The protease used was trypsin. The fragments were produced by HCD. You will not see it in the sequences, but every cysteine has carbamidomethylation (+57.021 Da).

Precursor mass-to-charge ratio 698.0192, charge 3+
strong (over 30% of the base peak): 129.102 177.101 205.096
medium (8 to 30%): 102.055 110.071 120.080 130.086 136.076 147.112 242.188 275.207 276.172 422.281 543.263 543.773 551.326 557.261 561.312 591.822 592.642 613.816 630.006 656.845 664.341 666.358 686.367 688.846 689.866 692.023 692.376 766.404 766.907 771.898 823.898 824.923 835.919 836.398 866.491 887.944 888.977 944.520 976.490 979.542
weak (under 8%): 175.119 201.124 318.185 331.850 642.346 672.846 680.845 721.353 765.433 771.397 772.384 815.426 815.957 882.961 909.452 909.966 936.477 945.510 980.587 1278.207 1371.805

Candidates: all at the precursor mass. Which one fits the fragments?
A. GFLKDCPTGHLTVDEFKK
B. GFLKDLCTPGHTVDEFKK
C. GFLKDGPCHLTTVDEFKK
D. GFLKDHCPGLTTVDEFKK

The peptide is GFLKDCPTGHLTVDEFKK (A).

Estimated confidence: 99%
What each peak is: 102.06 E immonium, 110.07 H immonium, 120.08 F immonium, 129.10 y1-18, 130.09 y1-17, 147.11 y1, 177.10 a2, 205.10 b2, 275.21 y2, 318.19 b3, 422.28 y3, 551.33 y4, 557.26 b10^2, 561.31 b5, 666.36 y5, 686.37 y12^2, 692.02 precursor-18^3, 823.90 y14^2, 887.94 y15^2, 979.54 y8